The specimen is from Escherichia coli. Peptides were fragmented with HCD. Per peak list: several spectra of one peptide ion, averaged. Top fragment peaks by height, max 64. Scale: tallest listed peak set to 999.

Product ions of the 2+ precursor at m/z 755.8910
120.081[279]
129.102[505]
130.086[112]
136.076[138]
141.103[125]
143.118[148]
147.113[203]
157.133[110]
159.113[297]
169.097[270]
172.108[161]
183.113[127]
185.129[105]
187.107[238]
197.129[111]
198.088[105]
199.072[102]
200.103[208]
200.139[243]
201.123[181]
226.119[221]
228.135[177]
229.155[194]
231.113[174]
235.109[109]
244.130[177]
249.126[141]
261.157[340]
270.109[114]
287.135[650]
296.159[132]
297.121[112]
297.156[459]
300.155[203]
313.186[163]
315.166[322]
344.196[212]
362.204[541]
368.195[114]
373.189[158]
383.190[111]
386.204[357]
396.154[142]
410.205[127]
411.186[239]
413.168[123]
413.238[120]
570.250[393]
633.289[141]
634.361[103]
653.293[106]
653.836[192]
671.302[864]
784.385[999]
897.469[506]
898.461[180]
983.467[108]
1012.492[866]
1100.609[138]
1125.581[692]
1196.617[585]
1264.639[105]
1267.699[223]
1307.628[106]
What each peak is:
| m/z | ion |
|---|---|
| 147.113 | y1 |
| 261.157 | y2 |
| 362.204 | y3 |
| 570.250 | y4 |
| 671.302 | y5 |
| 784.385 | y6 |
| 897.469 | y7 |
| 1012.492 | y8 |
| 1125.581 | y9 |
| 1196.617 | y10 |
| 187.107 | b2 |
| 315.166 | b3 |
| 386.204 | b4 |
| 129.102 | y1-H2O |
| 130.086 | y1-NH3 |
| 244.130 | y2-NH3 |
| 344.196 | y3-H2O |
| 653.293 | y5-H2O |
| 653.836 | y11-H2O++ |
| 169.097 | b2-H2O |
| 297.156 | b3-H2O |
| 368.195 | b4-H2O |
| 159.113 | a2 |
| 157.133 | internal-AL-CO |
| 172.108 | internal-QA-CO |
| 185.129 | internal-AL |
| 200.103 | internal-QA |
| 287.135 | internal-SQA |
| 300.155 | internal-ALD |
| 313.186 | internal-QAL |
| 413.238 | internal-ALDI |
| 136.076 | imm. Y |
| 898.461 | y7 isotope |
Best hit: VSQALDILTY[Nitro]TNK
Certainty: 0.99
Alternative assignments: -
Formula: C65H107N17O24
Calculated monoisotopic mass: 1509.7675 Da
Explained intensity: 71%
Source protein: Large ribosomal subunit protein uL22 (rplV, P61175)
Species: Escherichia coli
Residues the ladder does not order: V1-S2